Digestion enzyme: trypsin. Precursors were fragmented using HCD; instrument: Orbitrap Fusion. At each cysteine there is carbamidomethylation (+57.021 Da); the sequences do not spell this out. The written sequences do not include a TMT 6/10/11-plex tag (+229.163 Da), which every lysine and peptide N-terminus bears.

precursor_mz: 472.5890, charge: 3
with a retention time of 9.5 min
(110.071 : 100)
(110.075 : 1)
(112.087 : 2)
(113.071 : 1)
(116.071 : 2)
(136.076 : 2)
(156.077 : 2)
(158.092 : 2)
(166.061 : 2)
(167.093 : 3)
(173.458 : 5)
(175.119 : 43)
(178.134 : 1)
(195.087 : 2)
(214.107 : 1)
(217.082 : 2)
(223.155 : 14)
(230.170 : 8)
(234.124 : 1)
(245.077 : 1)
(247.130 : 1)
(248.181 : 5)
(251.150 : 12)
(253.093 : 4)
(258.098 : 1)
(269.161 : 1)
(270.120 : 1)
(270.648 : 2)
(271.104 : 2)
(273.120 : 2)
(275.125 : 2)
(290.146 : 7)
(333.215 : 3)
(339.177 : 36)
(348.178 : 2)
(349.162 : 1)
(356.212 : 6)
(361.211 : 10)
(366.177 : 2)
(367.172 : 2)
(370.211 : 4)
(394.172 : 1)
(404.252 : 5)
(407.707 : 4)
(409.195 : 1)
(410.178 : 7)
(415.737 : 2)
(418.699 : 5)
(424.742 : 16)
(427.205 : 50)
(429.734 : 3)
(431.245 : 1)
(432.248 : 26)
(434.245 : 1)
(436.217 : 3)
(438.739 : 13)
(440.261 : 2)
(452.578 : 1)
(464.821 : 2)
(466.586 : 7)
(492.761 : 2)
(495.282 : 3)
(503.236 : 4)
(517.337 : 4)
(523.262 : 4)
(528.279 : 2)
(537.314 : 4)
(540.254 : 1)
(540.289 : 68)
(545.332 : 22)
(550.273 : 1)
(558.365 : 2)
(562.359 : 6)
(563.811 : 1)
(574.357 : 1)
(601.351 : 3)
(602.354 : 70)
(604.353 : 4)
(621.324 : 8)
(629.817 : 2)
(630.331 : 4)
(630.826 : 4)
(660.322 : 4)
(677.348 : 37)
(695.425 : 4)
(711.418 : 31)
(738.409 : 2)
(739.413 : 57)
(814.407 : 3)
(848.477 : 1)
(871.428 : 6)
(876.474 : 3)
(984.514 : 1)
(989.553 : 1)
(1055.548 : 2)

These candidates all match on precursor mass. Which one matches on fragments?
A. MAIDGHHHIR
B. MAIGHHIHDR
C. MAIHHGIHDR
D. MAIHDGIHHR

The answer is MAIGHHIHDR, option B. Matches (b and y ions) = 11 for A, 28 for B, 21 for C and 11 for D.

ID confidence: 0.99
Peak annotations:
175.119,y1
290.146,y2
427.205,y3
214.107,y3++
540.289,y4
270.648,y4++
677.348,y5
339.177,y5++
814.407,y6
407.707,y6++
871.428,y7
436.217,y7++
984.514,y8
492.761,y8++
1055.548,y9
528.279,y9++
361.211,b1
432.248,b2
545.332,b3
602.354,b4
739.413,b5
370.211,b5++
876.474,b6
438.739,b6++
989.553,b7
495.282,b7++
563.811,b8++
621.324,b9++
158.092,y1-NH3
273.120,y2-NH3
409.195,y3-H2O
410.178,y3-NH3
523.262,y4-NH3
660.322,y5-NH3
429.734,b6-H2O++
333.215,a1
404.252,a2
517.337,a3
574.357,a4
711.418,a5
848.477,a6
466.586,precursor-H2O+++
167.093,internal-GH-CO
195.087,internal-GH
223.155,internal-HI-CO
247.130,internal-HH-CO
251.150,internal-HI
253.093,internal-HD
275.125,internal-HH
366.177,internal-IHD
503.236,internal-HIHD
110.071,H immonium
112.087,R-NH3 immonium
230.170,whole tag